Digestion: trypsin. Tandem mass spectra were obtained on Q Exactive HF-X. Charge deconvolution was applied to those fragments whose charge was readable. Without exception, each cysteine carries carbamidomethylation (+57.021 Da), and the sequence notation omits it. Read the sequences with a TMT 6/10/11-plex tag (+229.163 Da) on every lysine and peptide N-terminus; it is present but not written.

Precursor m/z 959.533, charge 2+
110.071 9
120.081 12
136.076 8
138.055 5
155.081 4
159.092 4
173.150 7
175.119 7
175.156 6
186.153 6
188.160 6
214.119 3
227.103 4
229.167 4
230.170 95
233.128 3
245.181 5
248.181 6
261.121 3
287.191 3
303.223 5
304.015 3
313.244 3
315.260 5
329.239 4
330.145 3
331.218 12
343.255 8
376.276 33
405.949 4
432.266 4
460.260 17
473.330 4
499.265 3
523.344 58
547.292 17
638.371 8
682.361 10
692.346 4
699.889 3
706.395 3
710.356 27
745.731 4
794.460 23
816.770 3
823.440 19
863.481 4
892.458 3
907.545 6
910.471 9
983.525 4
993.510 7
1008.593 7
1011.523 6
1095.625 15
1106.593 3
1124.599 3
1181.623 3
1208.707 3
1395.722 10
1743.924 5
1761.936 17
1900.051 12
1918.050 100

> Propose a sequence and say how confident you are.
{"TESYISTIGVDFK": 0.99}

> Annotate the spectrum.
120.081: imm(F)
136.076: imm(Y)
230.170: cleaved tag
303.223: a(1)
331.218: b(1)
376.276: y(1)
432.266: a(2)
460.260: b(2)
523.344: y(2)
547.292: b(3)
638.371: y(3)
682.361: a(4)
692.346: b(4)-H2O
710.356: b(4)
794.460: y(5)
823.440: b(5)
892.458: b(6)-H2O
907.545: y(6)
910.471: b(6)
983.525: a(7)
993.510: b(7)-H2O
1008.593: y(7)
1011.523: b(7)
1095.625: y(8)
1106.593: b(8)-H2O
1124.599: b(8)
1181.623: b(9)
1208.707: y(9)
1395.722: b(11)
1918.050: p